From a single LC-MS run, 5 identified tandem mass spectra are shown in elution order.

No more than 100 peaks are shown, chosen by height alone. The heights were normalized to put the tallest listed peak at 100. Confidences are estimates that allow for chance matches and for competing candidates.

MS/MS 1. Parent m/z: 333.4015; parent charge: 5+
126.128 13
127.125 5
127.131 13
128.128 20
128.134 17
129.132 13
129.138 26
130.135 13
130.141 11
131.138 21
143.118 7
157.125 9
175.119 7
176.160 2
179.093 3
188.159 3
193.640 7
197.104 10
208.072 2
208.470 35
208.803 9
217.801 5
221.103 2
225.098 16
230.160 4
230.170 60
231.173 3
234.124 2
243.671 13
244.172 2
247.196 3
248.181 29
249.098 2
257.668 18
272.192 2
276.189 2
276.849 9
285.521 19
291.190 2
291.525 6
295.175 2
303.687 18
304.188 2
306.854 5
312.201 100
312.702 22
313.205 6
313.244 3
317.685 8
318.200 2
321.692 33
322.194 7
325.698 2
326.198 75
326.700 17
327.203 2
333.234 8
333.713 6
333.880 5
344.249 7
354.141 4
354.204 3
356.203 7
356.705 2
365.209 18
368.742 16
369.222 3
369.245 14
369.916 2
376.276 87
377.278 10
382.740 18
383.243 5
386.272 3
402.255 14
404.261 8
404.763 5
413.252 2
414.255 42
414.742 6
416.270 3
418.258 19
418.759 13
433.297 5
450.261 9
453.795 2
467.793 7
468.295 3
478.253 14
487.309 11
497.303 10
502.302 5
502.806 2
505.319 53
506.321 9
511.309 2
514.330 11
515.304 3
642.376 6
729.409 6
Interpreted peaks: 376.276 is y1 +K(tmt), 505.319 is y2 +E, 642.376 is y3 +H, 321.692 is y3++, 729.409 is y4 +S, 365.209 is y4++, 414.742 is y5++ +V, 450.261 is y6++ +A, 386.272 is b1 +(tmt)-R, 193.640 is b1++, 514.330 is b2 +Q, 257.668 is b2++, 326.198 is b3++ +H, 217.801 is b3+++, 382.740 is b4++ +L, 418.258 is b5++ +A, 467.793 is b6++ +V, 312.201 is b6+++, 511.309 is b7++ +S, 487.309 is y2-H2O, 356.203 is y4-H2O++, 497.303 is b2-NH3, 317.685 is b3-NH3++, 502.302 is b7-H2O++, 197.104 is internal SH-CO, 225.098 is internal SH, 354.141 is internal SHE, 230.170 is cleaved tag, 126.128 is reporter ion, 127.125 is reporter ion, 127.131 is reporter ion, 128.128 is reporter ion, 128.134 is reporter ion, 129.132 is reporter ion, 129.138 is reporter ion, 130.135 is reporter ion, 130.141 is reporter ion, 131.138 is reporter ion, 231.173 is cleaved tag 13C, 322.194 is y3++ 13C, 326.700 is b3++ 13C, 327.203 is b3++ 13C2, 356.705 is y4-H2O++ 13C, 377.278 is y1 13C, 383.243 is b4++ 13C, 418.759 is b5++ 13C, 468.295 is b6++ 13C, 502.806 is b7-H2O++ 13C, 506.321 is y2 13C
Top hit: (tmt)-RQHLAVSHEK(tmt)
Est. probability: 0.99
Explained intensity: 68%

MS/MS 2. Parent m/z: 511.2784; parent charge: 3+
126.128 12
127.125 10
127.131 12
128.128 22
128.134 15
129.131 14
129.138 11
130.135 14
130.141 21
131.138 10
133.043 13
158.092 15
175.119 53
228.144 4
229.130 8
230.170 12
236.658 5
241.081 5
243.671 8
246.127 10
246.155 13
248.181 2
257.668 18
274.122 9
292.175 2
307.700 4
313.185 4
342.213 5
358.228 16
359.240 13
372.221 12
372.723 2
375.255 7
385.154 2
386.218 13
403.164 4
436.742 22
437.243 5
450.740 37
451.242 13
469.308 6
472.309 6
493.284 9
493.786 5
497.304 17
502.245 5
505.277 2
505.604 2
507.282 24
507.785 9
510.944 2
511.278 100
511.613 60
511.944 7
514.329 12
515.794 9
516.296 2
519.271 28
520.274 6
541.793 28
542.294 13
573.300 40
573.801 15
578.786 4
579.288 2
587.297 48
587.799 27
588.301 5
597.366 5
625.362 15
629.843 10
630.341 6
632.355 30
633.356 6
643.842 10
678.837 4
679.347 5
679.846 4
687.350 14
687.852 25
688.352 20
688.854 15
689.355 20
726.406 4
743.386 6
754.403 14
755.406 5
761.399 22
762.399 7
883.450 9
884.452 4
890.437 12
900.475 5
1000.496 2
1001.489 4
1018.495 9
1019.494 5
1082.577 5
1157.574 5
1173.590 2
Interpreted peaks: 175.119 is y1 +R, 246.155 is y2 +A, 359.240 is y3 +L, 519.271 is y4 +C(cam), 632.355 is y5 +L, 761.399 is y6 +E, 890.437 is y7 +E, 1018.495 is y8 +Q, 358.228 is b1 +(tmt)-Q, 514.329 is b2 +R, 257.668 is b2++, 386.218 is b4++ +QE, 900.475 is b5 +E, 450.740 is b5++, 507.282 is b6++ +L, 1173.590 is b7 +C(cam), 587.297 is b7++, 643.842 is b8++ +L, 158.092 is y1-NH3, 228.144 is y2-H2O, 229.130 is y2-NH3, 342.213 is y3-NH3, 502.245 is y4-NH3, 743.386 is y6-H2O, 1000.496 is y8-H2O, 1157.574 is y9-NH3, 497.304 is b2-NH3, 625.362 is b3-NH3, 313.185 is b3-NH3++, 754.403 is b4-NH3, 883.450 is b5-NH3, 578.786 is b7-NH3++, 505.277 is p-H2O+++, 505.604 is p-NH3+++, 511.278 is p+++, 246.127 is internal LC(cam)-CO, 274.122 is internal LC(cam), 385.154 is internal ELC(cam)-H2O, 403.164 is internal ELC(cam), 133.043 is immonium C(cam), 230.170 is cleaved tag, 126.128 is reporter ion, 127.125 is reporter ion, 127.131 is reporter ion, 128.128 is reporter ion, 128.134 is reporter ion, 129.131 is reporter ion, 129.138 is reporter ion, 130.135 is reporter ion, 130.141 is reporter ion, 131.138 is reporter ion, 451.242 is b5++ 13C, 507.785 is b6++ 13C, 511.613 is p+++ 13C, 511.944 is p+++ 13C2, 520.274 is y4 13C, 579.288 is b7-NH3++ 13C, 587.799 is b7++ 13C, 588.301 is b7++ 13C2, 633.356 is y5 13C, 755.406 is b4-NH3 13C, 762.399 is y6 13C, 884.452 is b5-NH3 13C, 1019.494 is y8 13C
Top hit: (tmt)-QRQEELC(cam)LAR
Est. probability: 0.99
Explained intensity: 73%

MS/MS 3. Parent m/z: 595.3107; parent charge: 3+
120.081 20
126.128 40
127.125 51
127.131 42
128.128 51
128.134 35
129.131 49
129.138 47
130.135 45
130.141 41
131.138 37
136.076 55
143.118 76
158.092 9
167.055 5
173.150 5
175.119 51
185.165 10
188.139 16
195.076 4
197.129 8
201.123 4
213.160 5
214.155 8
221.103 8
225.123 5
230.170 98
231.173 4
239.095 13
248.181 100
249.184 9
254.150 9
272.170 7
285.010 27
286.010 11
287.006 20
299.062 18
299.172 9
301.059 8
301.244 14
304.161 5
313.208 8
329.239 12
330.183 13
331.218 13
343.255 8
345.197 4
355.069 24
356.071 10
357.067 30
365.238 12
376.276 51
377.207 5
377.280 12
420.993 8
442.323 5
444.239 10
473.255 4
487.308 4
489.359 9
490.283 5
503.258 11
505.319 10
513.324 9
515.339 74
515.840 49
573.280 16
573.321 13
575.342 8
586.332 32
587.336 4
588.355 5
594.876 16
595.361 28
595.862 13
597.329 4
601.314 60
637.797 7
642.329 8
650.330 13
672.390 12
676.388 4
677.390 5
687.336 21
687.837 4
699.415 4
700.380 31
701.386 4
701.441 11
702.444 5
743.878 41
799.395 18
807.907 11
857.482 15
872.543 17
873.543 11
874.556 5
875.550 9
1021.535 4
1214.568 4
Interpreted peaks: 175.119 is y1 +R, 650.330 is y6, 473.255 is b3 +(tmt)-EGG, 601.314 is b4 +Q, 700.380 is b5 +V, 158.092 is y1-NH3, 586.332 is y6-CH4SO, 699.415 is y7-CH4SO, 857.482 is y9-CH4SO, 331.218 is a1, 573.321 is a4, 672.390 is a5, 136.076 is immonium Y, 230.170 is cleaved tag, 126.128 is reporter ion, 127.125 is reporter ion, 127.131 is reporter ion, 128.128 is reporter ion, 128.134 is reporter ion, 129.131 is reporter ion, 129.138 is reporter ion, 130.135 is reporter ion, 130.141 is reporter ion, 131.138 is reporter ion, 231.173 is cleaved tag 13C, 587.336 is y6-CH4SO 13C, 701.386 is b5 13C
Top hit: (tmt)-EGGQVYGTLGGM(ox)LTR
Est. probability: 0.90
Explained intensity: 44%

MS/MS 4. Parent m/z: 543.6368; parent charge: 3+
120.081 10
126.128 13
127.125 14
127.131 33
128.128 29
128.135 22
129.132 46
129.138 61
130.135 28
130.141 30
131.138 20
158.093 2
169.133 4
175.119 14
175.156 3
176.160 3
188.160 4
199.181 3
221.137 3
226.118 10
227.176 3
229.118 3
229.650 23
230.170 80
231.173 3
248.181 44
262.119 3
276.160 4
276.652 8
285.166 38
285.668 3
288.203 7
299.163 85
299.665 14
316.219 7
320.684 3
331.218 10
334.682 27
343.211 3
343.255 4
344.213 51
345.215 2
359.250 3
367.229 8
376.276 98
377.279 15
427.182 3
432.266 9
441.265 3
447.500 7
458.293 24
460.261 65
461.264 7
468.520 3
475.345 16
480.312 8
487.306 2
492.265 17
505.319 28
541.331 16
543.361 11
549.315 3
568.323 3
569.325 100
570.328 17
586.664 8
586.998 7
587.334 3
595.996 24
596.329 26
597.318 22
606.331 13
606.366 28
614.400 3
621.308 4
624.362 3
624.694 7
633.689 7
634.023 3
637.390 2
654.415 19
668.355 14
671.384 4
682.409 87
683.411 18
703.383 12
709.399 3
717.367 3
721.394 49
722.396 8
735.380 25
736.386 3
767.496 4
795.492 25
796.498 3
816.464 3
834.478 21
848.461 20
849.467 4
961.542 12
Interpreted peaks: 175.119 is y1 +R, 288.203 is y2 +I, 549.315 is y4 +FN, 606.331 is y5 +G, 735.380 is y6 +E, 848.461 is y7 +L, 961.542 is y8 +L, 331.218 is b1 +(tmt)-T, 460.261 is b2 +E, 597.318 is b3 +H, 299.163 is b3++, 668.355 is b4 +A, 334.682 is b4++, 158.093 is y1-NH3, 717.367 is y6-H2O, 432.266 is a2, 569.325 is a3, 120.081 is immonium F, 230.170 is cleaved tag, 126.128 is reporter ion, 127.125 is reporter ion, 127.131 is reporter ion, 128.128 is reporter ion, 128.135 is reporter ion, 129.132 is reporter ion, 129.138 is reporter ion, 130.135 is reporter ion, 130.141 is reporter ion, 131.138 is reporter ion, 231.173 is cleaved tag 13C, 299.665 is b3++ 13C, 461.264 is b2 13C, 570.328 is a3 13C, 736.386 is y6 13C, 849.467 is y7 13C
Top hit: (tmt)-TEHALLEGFNIR
Est. probability: 0.99
Explained intensity: 50%

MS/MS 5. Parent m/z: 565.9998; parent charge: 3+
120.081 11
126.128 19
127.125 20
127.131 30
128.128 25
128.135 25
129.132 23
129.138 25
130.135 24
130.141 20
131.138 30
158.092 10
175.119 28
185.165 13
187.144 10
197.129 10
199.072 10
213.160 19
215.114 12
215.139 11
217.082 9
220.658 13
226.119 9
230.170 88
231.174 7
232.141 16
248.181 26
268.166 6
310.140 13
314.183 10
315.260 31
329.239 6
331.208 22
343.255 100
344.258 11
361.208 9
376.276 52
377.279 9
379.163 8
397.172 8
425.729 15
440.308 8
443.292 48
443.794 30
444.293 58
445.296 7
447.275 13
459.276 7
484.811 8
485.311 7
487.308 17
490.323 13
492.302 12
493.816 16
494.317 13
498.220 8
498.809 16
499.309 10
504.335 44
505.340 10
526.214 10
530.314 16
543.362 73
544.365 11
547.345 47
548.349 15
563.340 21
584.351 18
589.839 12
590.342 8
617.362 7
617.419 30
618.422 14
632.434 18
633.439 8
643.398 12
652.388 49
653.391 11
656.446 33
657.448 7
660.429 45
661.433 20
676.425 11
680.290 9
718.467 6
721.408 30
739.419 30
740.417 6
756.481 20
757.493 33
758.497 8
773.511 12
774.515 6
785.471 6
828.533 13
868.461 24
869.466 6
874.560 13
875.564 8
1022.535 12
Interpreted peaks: 175.119 is y1 +R, 232.141 is y2 +G, 331.208 is y3 +V, 444.293 is y4 +L, 543.362 is y5 +V, 656.446 is y6 +L, 757.493 is y7 +T, 828.533 is y8 +A, 343.255 is b1 +(tmt)-I, 440.308 is b2 +P, 652.388 is b4 +PD, 739.419 is b5 +S, 868.461 is b6 +E, 158.092 is y1-NH3, 215.114 is y2-NH3, 314.183 is y3-NH3, 721.408 is b5-H2O, 1022.535 is b8-H2O, 315.260 is a1, 310.140 is internal PPD, 397.172 is internal PPDS, 526.214 is internal PPDSE, 230.170 is cleaved tag, 126.128 is reporter ion, 127.125 is reporter ion, 127.131 is reporter ion, 128.128 is reporter ion, 128.135 is reporter ion, 129.132 is reporter ion, 129.138 is reporter ion, 130.135 is reporter ion, 130.141 is reporter ion, 131.138 is reporter ion, 231.174 is cleaved tag 13C, 344.258 is b1 13C, 445.296 is y4 13C, 544.365 is y5 13C, 653.391 is b4 13C, 657.448 is y6 13C, 740.417 is b5 13C, 758.497 is y7 13C, 869.466 is b6 13C
Top hit: (tmt)-IPPDSEATLVLVGR
Est. probability: 0.99
Explained intensity: 53%

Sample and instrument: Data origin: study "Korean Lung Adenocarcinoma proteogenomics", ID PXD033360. Species: Homo sapiens. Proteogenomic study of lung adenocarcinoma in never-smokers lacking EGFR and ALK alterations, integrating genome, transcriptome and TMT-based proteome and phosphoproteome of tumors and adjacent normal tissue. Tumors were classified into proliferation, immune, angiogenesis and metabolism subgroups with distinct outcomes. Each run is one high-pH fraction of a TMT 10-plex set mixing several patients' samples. Sample details: material: lung tissue; clinical group: never-smoker lung adenocarcinoma without EGFR or ALK alteration; extract: tryptic peptides, high-pH reversed-phase fraction, global proteome; fraction: 19. Digestion protease: trypsin. Spectra were acquired by HCD fragmentation; the instrument was Q Exactive.